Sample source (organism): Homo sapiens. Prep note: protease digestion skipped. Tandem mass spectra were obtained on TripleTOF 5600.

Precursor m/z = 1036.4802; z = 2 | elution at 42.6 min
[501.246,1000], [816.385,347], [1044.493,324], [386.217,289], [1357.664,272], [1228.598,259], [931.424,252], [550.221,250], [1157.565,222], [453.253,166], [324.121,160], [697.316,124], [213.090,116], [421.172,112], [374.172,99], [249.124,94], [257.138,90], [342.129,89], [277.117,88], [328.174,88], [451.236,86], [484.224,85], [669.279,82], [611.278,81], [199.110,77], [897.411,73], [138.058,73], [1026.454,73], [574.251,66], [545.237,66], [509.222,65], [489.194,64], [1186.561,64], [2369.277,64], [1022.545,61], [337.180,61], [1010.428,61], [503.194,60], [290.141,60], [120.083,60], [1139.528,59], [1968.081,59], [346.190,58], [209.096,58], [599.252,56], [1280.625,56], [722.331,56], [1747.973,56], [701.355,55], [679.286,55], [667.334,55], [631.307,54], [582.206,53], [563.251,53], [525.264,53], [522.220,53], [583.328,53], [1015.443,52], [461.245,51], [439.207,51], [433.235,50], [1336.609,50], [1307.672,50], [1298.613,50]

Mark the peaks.
120.083 imm. F, 199.110 a2, 209.096 b2-H2O, 249.124 int EF-CO, 277.117 int EF, 290.141 y2, 324.121 b3-H2O, 342.129 b3, 374.172 int PEF, 421.172 b4-H2O, 484.224 y4-NH3, 489.194 int DPEF, 501.246 y4, 550.221 b5-H2O, 574.251 int PEFEA, 599.252 y5-NH3, 697.316 y6-H2O, 816.385 y7, 931.424 y8, 1010.428 b9-H2O, 1044.493 y9, 1157.565 y10, 1228.598 y11, 1357.664 y12

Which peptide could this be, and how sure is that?
EPDPEFEAILDTVDPNRD
ID confidence: confident